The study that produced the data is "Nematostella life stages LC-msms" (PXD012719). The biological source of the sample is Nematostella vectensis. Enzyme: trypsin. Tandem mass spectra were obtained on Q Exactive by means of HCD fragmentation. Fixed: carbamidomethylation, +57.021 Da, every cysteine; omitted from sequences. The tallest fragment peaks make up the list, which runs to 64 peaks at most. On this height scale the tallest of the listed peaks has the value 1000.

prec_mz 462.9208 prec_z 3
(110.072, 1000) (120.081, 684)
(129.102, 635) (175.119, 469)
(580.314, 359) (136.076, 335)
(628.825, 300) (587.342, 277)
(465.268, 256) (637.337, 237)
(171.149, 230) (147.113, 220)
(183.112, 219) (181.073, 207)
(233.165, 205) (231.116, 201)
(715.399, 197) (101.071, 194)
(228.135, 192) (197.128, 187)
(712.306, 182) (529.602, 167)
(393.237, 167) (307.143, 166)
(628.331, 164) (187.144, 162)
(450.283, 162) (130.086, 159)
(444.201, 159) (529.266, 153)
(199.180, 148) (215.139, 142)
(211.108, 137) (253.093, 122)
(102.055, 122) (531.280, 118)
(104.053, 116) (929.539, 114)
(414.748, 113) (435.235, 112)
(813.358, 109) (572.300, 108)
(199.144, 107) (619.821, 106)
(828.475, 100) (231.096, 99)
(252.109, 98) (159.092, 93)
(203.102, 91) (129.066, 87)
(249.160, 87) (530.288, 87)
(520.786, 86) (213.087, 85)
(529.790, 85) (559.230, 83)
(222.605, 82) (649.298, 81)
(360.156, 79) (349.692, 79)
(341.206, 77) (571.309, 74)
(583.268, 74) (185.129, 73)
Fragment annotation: 175.119 y1+ +R | 450.283 y3+ +FK | 587.342 y4+ +H | 715.399 y5+ +Q | 414.748 y6++ +L | 929.539 y7+ +T | 465.268 y7++ | 529.790 y8++ +E | 580.314 y9++ +T | 637.337 y10++ +N | 228.135 b2+ +LN | 349.692 y5-NH3++ | 520.786 y8-H2O++ | 571.309 y9-H2O++ | 628.331 y10-H2O++ | 628.825 y10-NH3++ | 211.108 b2-NH3+ | 187.144 int(TL-CO) | 197.128 int(TL-H2O) | 203.102 int(TE-CO) | 213.087 int(TE-H2O) | 215.139 int(TL) | 231.096 int(TE) | 101.071 imm. Q | 102.055 imm. E | 110.072 imm. H | 120.081 imm. F | 530.288 y8++ isotope
Suggested sequence: LNTETLQHFKR - 99%
Chemical formula: C61H99N19O18 | Calculated monoisotopic mass: 1385.7415 Da | Bonds covered: 9 of 10 | Species: Nematostella vectensis